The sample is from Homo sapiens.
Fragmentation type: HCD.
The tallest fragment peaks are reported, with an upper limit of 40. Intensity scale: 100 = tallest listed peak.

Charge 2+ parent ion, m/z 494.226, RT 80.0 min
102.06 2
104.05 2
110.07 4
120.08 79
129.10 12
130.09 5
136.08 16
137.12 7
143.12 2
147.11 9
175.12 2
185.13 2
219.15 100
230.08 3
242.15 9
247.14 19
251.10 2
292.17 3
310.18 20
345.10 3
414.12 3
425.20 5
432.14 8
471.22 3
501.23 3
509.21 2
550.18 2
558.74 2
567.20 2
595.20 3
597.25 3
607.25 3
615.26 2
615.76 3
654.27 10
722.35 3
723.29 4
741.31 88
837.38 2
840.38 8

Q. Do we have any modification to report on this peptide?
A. Negative.

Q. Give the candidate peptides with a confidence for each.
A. FVSGGDDYK 0.99

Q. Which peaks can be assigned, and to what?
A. 120.08 is imm F | 129.10 is y1-H2O | 130.09 is y1-NH3 | 136.08 is imm Y | 147.11 is y1 | 219.15 is a2 | 230.08 is internal GGD | 247.14 is b2 | 292.17 is y2-H2O | 310.18 is y2 | 345.10 is internal GGDD | 425.20 is y3 | 597.25 is y5 | 654.27 is y6 | 723.29 is y7-H2O | 741.31 is y7 | 840.38 is y8